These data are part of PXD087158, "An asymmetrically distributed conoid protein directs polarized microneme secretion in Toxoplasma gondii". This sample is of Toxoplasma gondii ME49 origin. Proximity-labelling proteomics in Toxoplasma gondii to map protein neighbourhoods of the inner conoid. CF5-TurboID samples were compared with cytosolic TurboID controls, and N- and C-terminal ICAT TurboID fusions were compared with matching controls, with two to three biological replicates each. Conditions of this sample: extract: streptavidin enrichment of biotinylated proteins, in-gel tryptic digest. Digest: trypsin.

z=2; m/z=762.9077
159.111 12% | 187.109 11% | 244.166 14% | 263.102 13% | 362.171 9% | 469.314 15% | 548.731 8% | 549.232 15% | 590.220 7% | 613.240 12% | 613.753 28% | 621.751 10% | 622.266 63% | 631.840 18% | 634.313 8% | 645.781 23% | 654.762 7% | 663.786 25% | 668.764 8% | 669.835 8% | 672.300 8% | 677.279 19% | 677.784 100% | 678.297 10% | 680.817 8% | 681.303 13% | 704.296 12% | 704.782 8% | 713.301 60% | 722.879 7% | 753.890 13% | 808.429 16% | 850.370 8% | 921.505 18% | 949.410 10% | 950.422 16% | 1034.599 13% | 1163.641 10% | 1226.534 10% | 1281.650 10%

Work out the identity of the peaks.
y2 = 244.17, y4 = 469.31, y7 = 808.43, y8 = 921.51, y9 = 1034.60, y10 = 1163.64, b2 = 263.10, b3 = 362.17, b11 = 1281.65, parent-H2O 2+ = 753.89

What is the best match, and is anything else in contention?
FDVELLDSHPKPK, 99%

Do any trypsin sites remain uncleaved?
Missed sites: 0.

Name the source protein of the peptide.
peptidylprolyl isomerase (TGME49_283850, S8F548), residues 142 to 154.

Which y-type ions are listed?
y2, y4, y7, y8, y9 and y10.